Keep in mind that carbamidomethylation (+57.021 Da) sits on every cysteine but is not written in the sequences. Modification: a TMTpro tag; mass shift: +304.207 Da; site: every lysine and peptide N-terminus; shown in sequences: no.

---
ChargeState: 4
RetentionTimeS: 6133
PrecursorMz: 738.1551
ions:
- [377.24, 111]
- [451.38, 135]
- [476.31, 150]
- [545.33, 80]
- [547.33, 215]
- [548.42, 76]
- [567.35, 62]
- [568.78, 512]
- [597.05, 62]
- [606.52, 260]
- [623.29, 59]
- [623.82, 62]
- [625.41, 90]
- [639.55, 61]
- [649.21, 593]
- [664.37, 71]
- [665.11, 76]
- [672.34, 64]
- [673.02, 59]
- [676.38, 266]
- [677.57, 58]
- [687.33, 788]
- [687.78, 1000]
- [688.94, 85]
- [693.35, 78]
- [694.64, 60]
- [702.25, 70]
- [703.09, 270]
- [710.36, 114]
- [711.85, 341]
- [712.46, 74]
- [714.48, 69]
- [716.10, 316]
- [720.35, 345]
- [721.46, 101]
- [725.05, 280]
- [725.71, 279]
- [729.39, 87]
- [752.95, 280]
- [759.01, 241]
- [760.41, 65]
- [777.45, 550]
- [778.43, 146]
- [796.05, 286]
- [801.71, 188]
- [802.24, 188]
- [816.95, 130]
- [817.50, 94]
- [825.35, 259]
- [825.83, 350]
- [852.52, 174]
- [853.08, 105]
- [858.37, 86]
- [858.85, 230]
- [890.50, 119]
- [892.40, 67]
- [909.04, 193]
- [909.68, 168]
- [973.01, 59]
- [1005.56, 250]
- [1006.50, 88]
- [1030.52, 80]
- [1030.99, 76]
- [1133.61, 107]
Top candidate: GVN[Deamidated]AATELAHHLLALQDITEAVTTR [fairly confident, 85%]
Formula: C122[13C]7H214N34[15N]2O42; Monoisotopic mass: 2948.5892 Da; Mass error: +0.7 ppm; Share of listed intensity explained: 49%; Bond coverage: 11 of 24; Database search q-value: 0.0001; Measured neutral mass: 2948.591 Da
Fragment matches:
y3	377.24
y4	476.31
b13+++	545.33
y5	547.33
b14+++	568.78
y11++	623.82
b16+++	649.21
y6	676.38
y6 iso1	677.57
b17+++	687.78
y13++	716.10
b19+++	759.01
y7	777.45
y7 iso1	778.43
b13++	816.95
b21+++	825.83
b14++	852.52
y8	890.50
b15++	909.04
b16++	973.01
y9	1005.56
y9 iso1	1006.50
b17++	1030.52
y10	1133.61

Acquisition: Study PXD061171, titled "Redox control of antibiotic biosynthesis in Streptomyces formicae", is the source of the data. The specimen is from Streptomyces formicae. Sample details: material: whole-cell biomass; medium: SFM agar; time: 5 days growth. Proteins were digested with trypsin. MS/MS on Orbitrap Eclipse, fragmentation by CID. Fragments were measured at unit resolution, so match them within 0.5 m/z.